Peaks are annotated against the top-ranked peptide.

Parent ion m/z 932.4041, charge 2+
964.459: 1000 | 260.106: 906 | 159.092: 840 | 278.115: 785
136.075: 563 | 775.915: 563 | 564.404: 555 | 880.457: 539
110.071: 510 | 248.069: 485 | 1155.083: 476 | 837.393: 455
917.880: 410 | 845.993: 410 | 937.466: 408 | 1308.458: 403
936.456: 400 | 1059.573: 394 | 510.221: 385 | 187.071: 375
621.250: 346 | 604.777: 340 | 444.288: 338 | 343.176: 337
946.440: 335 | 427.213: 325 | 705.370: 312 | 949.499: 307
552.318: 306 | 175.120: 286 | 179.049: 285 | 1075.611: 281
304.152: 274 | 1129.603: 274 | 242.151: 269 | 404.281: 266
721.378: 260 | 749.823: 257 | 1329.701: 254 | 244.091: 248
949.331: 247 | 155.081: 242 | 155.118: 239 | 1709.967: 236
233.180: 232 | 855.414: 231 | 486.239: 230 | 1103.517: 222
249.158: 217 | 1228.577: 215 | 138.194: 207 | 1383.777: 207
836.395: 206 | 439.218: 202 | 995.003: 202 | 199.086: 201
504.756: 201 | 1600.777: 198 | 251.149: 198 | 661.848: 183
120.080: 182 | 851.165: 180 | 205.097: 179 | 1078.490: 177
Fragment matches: 278.12: y2, 404.28: b1, 721.38: b4, 836.40: b5, 964.46: b6, 260.11: y2-18, 946.44: b6-18, 936.46: a6, 136.08: imm Y, 159.09: imm W, 937.47: a6 isotope
Putative peptide: (tmtpro)-VDSDDQWGEYSC(cam)V
Chance of being right: 0.70
Observed mass: 1862.794 Da

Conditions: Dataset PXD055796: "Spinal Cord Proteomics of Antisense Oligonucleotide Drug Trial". Sample: Homo sapiens. The sample: run type: fraction series; material: spinal cord tissue; extract: high-pH reversed-phase peptide fraction; fraction: 23. The proteins underwent trypsin digestion. Spectra were recorded on Orbitrap Astral using HCD fragmentation.